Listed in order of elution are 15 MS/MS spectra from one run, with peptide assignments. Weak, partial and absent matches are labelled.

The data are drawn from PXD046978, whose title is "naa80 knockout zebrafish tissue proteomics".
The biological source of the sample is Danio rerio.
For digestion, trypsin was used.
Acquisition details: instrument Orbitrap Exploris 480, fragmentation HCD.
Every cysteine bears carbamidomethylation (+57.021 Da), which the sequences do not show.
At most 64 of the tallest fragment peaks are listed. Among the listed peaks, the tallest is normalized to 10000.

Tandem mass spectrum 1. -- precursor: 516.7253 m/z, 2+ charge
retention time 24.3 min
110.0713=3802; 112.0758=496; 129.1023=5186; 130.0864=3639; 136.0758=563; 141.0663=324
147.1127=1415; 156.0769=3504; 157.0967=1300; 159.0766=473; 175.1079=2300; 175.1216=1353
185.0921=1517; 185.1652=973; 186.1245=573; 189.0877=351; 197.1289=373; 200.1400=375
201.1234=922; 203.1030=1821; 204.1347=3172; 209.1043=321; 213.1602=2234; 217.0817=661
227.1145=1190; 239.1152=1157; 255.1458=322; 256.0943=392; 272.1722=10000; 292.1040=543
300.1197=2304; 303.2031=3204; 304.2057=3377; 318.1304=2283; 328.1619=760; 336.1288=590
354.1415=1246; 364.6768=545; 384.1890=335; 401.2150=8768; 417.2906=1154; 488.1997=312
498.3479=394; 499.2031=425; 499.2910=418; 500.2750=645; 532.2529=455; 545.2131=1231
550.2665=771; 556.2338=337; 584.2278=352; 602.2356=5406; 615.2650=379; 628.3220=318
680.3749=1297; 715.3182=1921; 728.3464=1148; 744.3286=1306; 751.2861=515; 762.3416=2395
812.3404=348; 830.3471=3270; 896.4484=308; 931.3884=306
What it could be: {"TTDLGGCTAH": "99%"}
Peak labels: y(1) = 156.0769; y(2) = 227.1145; y(3) = 328.1619; y(5) = 545.2131; y(6) = 602.2356; y(7) = 715.3182; y(8) = 830.3471; y(9) = 931.3884; b(2) = 203.1030; b(3) = 318.1304; y(2)-H2O = 209.1043; y(6)-H2O = 584.2278; y(8)-H2O = 812.3404; b(2)-H2O = 185.0921; b(3)-H2O = 300.1197; a(2) = 175.1079; imm. H = 110.0713

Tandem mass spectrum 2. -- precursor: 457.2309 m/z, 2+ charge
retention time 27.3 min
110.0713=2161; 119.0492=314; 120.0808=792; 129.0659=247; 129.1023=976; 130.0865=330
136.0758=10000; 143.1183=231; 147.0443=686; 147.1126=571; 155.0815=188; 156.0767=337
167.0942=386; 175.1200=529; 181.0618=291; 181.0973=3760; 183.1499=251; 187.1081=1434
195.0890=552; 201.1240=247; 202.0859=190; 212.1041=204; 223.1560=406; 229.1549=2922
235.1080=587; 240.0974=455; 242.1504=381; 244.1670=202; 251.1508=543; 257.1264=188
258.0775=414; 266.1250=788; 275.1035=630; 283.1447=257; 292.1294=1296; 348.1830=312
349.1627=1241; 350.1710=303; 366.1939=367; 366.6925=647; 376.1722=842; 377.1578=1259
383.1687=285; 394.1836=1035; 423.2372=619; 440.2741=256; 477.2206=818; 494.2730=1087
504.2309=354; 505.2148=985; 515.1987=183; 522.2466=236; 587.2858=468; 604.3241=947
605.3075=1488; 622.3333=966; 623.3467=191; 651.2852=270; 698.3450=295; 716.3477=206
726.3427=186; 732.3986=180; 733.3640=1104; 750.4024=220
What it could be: {"YQQAGHPL": "99%"}
Peak labels: y(2) = 229.1549; y(4) = 423.2372; y(5) = 494.2730; y(6) = 622.3333; b(2) = 292.1294; y(6)-NH3 = 605.3075; y(7)-NH3 = 733.3640; b(2)-NH3 = 275.1035; b(7)-NH3++ = 383.1687; internal AG = 129.0659; internal GH-CO = 167.0942; internal GH = 195.0890; internal QQ = 257.1264; internal AGH = 266.1250; internal QAGH = 394.1836; imm. H = 110.0713; imm. Y = 136.0758

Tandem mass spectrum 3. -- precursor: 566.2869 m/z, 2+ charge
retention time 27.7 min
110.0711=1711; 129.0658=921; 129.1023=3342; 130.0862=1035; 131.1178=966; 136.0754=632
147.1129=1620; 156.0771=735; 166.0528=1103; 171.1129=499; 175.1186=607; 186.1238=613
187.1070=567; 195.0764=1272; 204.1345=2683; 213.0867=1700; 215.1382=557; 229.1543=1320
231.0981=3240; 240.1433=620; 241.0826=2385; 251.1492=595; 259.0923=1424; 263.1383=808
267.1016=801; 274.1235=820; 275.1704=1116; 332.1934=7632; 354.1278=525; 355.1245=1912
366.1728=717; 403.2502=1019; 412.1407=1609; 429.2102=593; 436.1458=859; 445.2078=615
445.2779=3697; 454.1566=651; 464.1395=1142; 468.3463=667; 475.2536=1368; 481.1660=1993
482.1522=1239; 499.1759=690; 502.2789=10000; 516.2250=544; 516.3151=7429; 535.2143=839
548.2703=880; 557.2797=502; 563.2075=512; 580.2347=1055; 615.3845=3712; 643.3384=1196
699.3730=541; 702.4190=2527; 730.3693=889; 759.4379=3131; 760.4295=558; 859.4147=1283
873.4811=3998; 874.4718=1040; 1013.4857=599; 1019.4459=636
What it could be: {"EENGSVAIGAGK": "99%"}
Peak labels: y(1) = 147.1129; y(2) = 204.1345; y(3) = 275.1704; y(4) = 332.1934; y(5) = 445.2779; y(6) = 516.3151; y(7) = 615.3845; y(8) = 702.4190; y(9) = 759.4379; y(10) = 873.4811; b(2) = 259.0923; y(1)-H2O = 129.1023; y(1)-NH3 = 130.0862; y(2)-H2O = 186.1238; y(2)-NH3 = 187.1070; b(2)-H2O = 241.0826; b(3)-H2O = 355.1245; b(5)-H2O = 499.1759; a(2) = 231.0981; p-H2O++ = 557.2797; internal GA = 129.0658; internal VA = 171.1129

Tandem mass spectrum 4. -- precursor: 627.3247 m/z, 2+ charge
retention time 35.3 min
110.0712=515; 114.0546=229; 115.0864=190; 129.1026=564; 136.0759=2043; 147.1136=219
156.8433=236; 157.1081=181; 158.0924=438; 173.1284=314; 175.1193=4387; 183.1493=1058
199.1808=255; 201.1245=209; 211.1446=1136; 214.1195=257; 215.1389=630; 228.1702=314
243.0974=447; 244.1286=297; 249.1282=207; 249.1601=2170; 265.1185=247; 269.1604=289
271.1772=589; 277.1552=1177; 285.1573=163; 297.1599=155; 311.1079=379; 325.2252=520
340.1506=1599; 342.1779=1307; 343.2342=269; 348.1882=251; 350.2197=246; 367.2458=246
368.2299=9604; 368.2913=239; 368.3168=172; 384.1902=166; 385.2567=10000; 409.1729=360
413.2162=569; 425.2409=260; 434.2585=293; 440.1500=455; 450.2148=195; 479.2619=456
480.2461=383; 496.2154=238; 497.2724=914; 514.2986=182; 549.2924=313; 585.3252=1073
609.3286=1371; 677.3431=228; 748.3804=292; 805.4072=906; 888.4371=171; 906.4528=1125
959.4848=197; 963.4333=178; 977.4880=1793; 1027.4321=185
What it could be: {"YLATGAQDSSLK": "99%"}
Peak labels: y(1) = 147.1136; y(4) = 434.2585; y(5) = 549.2924; y(6) = 677.3431; y(7) = 748.3804; y(8) = 805.4072; y(9) = 906.4528; y(10) = 977.4880; b(2) = 277.1552; b(3) = 348.1882; y(1)-H2O = 129.1026; y(9)-H2O = 888.4371; y(10)-H2O = 959.4848; y(10)-H2O++ = 480.2461; a(2) = 249.1601; imm. Y = 136.0759

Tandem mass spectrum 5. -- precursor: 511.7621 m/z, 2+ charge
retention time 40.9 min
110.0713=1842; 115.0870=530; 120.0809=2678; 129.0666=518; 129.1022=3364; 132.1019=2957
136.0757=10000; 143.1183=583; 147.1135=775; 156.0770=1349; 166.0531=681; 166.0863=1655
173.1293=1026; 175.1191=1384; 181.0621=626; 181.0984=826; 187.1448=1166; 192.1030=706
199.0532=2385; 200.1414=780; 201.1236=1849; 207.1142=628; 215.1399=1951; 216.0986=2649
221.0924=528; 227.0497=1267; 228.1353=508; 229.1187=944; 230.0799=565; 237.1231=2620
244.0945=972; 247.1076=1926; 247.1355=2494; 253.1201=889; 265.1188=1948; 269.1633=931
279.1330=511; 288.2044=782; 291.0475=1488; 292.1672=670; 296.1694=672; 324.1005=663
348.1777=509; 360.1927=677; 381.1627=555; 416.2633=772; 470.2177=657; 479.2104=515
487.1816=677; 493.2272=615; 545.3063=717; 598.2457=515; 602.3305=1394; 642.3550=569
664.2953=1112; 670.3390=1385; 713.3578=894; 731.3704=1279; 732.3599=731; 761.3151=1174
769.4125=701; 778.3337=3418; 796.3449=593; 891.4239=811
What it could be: {"YKDQENII": "90%"}
Peak labels: y(1) = 132.1019; y(6) = 731.3704; b(2) = 292.1672; b(5) = 664.2953; b(6) = 778.3337; b(7) = 891.4239; y(6)-H2O = 713.3578; b(6)-NH3 = 761.3151; b(6)-NH3++ = 381.1627; internal DQEN = 487.1816; imm. Y = 136.0757

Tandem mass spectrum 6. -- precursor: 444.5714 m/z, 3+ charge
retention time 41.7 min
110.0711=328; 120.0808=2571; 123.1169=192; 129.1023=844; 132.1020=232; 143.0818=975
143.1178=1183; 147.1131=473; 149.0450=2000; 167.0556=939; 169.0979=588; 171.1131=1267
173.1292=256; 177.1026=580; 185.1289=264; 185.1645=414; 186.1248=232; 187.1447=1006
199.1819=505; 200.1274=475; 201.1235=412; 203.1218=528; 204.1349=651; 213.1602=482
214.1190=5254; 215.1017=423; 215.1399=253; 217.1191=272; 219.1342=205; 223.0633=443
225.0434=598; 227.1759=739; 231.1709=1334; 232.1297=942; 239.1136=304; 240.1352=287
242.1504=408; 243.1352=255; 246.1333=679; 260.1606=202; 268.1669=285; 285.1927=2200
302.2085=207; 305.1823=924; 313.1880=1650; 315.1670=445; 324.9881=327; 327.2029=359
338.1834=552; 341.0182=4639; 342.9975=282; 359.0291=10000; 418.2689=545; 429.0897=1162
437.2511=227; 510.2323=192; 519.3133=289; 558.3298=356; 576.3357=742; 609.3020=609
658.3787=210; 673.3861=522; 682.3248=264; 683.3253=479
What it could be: {"VTHVN(deam)GFGTITGK": "95%"}
Peak labels: y(1) = 147.1131; y(2) = 204.1349; y(3) = 305.1823; y(4) = 418.2689; y(5) = 519.3133; y(5)++ = 260.1606; y(6) = 576.3357; b(2) = 201.1235; b(3) = 338.1834; b(4) = 437.2511; b(6) = 609.3020; y(1)-H2O = 129.1023; y(2)-H2O = 186.1248; y(6)-H2O = 558.3298; a(2) = 173.1292; imm. H = 110.0711; imm. F = 120.0808

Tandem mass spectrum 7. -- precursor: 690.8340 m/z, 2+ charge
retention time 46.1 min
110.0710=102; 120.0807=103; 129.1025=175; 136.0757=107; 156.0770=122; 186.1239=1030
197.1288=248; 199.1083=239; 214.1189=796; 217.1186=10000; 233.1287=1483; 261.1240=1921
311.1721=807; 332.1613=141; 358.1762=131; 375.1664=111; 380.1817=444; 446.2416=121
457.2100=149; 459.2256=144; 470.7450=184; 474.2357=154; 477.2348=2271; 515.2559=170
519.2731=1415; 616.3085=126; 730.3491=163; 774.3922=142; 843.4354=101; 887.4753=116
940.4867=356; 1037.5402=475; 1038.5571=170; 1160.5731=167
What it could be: {"KFAGGANQISEGMA": "60%"}
Peak labels: b(8) = 774.3922; b(9) = 887.4753; b(12) = 1160.5731; b(6)-NH3 = 515.2559; imm. F = 120.0807

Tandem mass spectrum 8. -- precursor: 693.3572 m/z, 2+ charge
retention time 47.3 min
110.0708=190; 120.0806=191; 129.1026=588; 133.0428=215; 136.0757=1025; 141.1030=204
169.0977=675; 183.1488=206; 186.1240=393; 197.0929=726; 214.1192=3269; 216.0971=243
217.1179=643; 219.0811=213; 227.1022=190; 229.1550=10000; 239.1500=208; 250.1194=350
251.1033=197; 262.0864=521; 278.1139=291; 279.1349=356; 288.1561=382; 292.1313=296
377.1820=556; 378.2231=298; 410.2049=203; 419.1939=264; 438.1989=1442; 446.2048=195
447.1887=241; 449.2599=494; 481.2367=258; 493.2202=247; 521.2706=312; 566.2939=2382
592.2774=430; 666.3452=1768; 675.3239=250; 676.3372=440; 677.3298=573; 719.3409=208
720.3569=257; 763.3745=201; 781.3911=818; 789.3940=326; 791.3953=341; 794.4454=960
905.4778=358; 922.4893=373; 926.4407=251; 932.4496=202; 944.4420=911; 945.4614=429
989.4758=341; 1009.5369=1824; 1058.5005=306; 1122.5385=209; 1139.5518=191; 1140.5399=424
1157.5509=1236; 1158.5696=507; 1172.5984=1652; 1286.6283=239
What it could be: {"VNYSQKPDGPAPI": "99%"}
Peak labels: y(2) = 229.1550; y(7) = 666.3452; y(8) = 794.4454; y(9) = 922.4893; y(10) = 1009.5369; y(11) = 1172.5984; y(12) = 1286.6283; b(2) = 214.1192; b(3) = 377.1820; b(5) = 592.2774; b(6) = 720.3569; b(8) = 932.4496; b(9) = 989.4758; b(11) = 1157.5509; y(9)-NH3 = 905.4778; b(2)-NH3 = 197.0929; b(4)-H2O = 446.2048; b(4)-NH3 = 447.1887; b(11)-H2O = 1139.5518; b(11)-NH3 = 1140.5399; a(2) = 186.1240; internal PA-CO = 141.1030; internal PA = 169.0977; internal SQ = 216.0971; internal NY-CO = 250.1194; internal YS = 251.1033; internal NY = 278.1139; internal PDGPA = 438.1989; imm. Y = 136.0757

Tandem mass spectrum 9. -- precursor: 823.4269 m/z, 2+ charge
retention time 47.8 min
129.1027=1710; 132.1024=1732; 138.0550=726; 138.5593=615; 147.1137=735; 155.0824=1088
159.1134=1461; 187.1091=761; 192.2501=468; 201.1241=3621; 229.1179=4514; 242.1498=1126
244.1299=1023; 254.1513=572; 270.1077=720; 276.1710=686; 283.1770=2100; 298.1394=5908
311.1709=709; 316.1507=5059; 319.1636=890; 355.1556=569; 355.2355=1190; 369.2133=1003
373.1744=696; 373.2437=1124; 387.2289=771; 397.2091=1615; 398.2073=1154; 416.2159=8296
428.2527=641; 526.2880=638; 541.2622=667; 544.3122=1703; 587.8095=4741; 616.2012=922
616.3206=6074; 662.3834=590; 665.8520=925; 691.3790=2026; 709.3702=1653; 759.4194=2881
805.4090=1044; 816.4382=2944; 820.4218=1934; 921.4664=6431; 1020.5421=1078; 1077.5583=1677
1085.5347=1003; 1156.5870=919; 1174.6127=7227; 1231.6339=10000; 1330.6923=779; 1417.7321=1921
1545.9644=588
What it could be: {"VESVGPGVTEFKPGDK": "99%"}
Peak labels: y(1) = 147.1137; y(3) = 319.1636; y(4) = 416.2159; y(5) = 544.3122; y(6) = 691.3790; y(7) = 820.4218; y(8) = 921.4664; y(9) = 1020.5421; y(10) = 1077.5583; y(11) = 1174.6127; y(11)++ = 587.8095; y(12) = 1231.6339; y(12)++ = 616.3206; y(13) = 1330.6923; y(13)++ = 665.8520; y(14) = 1417.7321; y(14)++ = 709.3702; b(2) = 229.1179; b(3) = 316.1507; y(1)-H2O = 129.1027; y(2)-H2O = 244.1299; y(4)-H2O = 398.2073; b(3)-H2O = 298.1394; b(4)-H2O = 397.2091; a(2) = 201.1241; internal GP = 155.0824; internal SV-CO = 159.1134; internal SV = 187.1091; internal VGP = 254.1513; internal PGD = 270.1077; internal FK = 276.1710; internal KPG = 283.1770; internal VGPG = 311.1709; internal ESVG = 373.1744

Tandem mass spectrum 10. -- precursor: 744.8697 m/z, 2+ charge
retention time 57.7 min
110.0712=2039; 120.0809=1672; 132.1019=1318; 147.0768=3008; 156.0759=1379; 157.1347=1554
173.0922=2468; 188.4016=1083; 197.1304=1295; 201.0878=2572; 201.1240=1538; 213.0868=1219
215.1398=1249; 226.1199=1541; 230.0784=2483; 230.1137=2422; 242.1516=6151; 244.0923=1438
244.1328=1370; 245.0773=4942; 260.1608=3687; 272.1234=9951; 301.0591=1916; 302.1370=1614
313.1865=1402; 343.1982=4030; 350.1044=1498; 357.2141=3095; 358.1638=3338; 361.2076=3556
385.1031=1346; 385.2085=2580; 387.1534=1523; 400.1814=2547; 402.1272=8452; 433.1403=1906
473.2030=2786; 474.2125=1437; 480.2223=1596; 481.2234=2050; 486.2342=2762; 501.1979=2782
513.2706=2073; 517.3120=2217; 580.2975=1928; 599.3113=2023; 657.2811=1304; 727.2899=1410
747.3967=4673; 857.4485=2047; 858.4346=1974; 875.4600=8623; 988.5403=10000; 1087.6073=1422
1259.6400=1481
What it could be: {"NDGDVIQTEGATLR": "90%"}
Peak labels: y(5) = 517.3120; y(7) = 747.3967; y(8) = 875.4600; y(9) = 988.5403; y(10) = 1087.6073; y(12) = 1259.6400; b(2) = 230.0784; b(4) = 402.1272; b(5) = 501.1979; y(8)-H2O = 857.4485; y(8)-NH3 = 858.4346; b(4)-NH3 = 385.1031; a(5) = 473.2030; internal GAT = 230.1137; internal GDV = 272.1234; internal IQT = 343.1982; internal GDVI = 385.2085; internal DGDV = 387.1534

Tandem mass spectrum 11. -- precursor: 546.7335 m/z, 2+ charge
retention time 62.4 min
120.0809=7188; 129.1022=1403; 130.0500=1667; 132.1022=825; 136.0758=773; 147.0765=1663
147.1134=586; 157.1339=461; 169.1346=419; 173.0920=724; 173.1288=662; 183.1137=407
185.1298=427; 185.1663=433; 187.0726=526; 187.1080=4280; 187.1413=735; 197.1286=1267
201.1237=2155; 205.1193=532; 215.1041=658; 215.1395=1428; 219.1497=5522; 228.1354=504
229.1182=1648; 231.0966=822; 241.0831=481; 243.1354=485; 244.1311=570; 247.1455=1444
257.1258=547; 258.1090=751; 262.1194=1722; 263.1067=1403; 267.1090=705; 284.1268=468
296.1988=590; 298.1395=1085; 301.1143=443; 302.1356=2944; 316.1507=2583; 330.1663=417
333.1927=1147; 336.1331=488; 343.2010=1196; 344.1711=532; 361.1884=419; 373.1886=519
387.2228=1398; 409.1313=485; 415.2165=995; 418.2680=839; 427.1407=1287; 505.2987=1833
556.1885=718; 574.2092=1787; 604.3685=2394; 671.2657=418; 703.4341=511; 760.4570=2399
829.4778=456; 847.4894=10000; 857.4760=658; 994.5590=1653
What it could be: {"EHCFPFQQ": "55%"}
Peak labels: y(1) = 147.0765; b(2) = 267.1090; b(3) = 427.1407; b(4) = 574.2092; b(5) = 671.2657; b(5)++ = 336.1331; y(1)-NH3 = 130.0500; y(2)-H2O = 257.1258; y(2)-NH3 = 258.1090; b(3)-H2O = 409.1313; imm. F = 120.0809

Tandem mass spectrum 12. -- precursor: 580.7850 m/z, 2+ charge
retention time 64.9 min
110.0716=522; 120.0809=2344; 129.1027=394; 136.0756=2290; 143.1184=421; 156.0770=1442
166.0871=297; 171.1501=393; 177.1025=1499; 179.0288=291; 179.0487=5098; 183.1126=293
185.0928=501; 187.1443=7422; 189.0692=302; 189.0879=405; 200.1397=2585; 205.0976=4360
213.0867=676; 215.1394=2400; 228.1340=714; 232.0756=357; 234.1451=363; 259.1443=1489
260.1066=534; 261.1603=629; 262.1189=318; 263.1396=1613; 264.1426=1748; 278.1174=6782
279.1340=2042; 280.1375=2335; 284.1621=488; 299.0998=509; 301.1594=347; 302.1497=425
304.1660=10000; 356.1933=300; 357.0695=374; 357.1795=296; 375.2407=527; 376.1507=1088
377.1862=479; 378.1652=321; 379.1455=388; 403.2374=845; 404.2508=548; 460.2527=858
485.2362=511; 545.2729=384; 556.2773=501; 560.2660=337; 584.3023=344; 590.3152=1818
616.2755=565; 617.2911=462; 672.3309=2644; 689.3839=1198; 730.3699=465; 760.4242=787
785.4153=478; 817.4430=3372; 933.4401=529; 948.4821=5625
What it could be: {"NIDYVAESIH": "50%"}
Peak labels: y(1) = 156.0770; y(3) = 356.1933; y(4) = 485.2362; y(5) = 556.2773; y(8) = 933.4401; b(2) = 228.1340; a(2) = 200.1397; imm. H = 110.0716; imm. Y = 136.0756

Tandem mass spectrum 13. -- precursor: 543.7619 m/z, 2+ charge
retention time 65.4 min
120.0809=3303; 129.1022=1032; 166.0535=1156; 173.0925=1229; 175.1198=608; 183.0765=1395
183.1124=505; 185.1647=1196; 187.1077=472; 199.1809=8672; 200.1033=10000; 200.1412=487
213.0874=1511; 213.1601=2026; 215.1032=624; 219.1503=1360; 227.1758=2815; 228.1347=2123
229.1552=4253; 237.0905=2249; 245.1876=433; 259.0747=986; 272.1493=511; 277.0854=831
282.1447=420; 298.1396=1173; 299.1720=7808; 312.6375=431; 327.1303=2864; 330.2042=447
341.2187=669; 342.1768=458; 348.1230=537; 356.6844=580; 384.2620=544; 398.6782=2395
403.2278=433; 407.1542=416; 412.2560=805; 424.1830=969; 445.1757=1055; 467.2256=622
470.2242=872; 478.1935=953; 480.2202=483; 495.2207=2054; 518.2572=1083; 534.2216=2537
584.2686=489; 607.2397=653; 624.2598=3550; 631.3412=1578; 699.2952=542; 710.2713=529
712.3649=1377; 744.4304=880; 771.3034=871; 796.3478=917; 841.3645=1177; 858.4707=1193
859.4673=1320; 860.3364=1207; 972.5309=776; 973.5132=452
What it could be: {"LIPDNPAEM(ox)A": "45%"}
Peak labels: y(2) = 237.0905; y(5) = 534.2216; y(8) = 860.3364; b(2) = 227.1758; y(2)-CH4SO = 173.0925; y(3)-H2O = 348.1230; y(5)-CH4SO = 470.2242; y(6)-CH4SO = 584.2686; y(7)-CH4SO = 699.2952; y(8)-CH4SO = 796.3478; a(2) = 199.1809

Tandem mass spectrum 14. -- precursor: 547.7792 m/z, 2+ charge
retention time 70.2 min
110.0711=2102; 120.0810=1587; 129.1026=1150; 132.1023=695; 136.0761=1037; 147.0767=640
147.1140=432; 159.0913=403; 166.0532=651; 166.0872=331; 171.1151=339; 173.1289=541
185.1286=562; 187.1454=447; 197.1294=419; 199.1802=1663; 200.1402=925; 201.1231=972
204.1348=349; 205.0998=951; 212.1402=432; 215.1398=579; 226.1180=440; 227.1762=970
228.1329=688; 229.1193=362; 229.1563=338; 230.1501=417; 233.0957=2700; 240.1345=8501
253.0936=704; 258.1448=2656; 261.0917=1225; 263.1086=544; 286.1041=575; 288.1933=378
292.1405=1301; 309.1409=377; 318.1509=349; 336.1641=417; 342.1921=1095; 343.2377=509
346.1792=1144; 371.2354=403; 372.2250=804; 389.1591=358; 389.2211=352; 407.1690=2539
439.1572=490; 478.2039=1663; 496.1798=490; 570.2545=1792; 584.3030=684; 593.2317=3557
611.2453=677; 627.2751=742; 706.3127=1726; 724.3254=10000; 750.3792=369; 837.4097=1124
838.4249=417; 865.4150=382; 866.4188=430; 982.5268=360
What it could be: {"GSLIPGHDADL": "99%"}
Peak labels: y(1) = 132.1023; y(5) = 570.2545; y(6) = 627.2751; y(7) = 724.3254; y(8) = 837.4097; b(3) = 258.1448; b(4) = 371.2354; y(2)-H2O = 229.1193; y(7)-H2O = 706.3127; b(3)-H2O = 240.1345; a(3) = 230.1501; a(4) = 343.2377; internal SL-CO = 173.1289; internal LI-CO = 199.1802; internal SL = 201.1231; internal LI = 227.1762; internal HD = 253.0936; internal PGH = 292.1405; internal PGHD = 407.1690; internal HDAD = 439.1572; internal PGHDA = 478.2039; internal PGHDAD = 593.2317; imm. H = 110.0711

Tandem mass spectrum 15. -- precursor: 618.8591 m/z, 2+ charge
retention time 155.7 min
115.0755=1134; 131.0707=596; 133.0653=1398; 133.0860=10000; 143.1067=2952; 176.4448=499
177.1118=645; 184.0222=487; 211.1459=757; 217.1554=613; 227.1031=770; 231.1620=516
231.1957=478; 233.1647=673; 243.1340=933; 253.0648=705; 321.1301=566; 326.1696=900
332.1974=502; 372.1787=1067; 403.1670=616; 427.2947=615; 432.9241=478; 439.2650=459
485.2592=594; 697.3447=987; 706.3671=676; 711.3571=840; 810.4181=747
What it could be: {"IEEIPEVPLVV": "99%"}
Peak labels: y(2) = 217.1554; y(4) = 427.2947; b(2) = 243.1340; b(3) = 372.1787; b(4) = 485.2592; b(6) = 711.3571; b(7) = 810.4181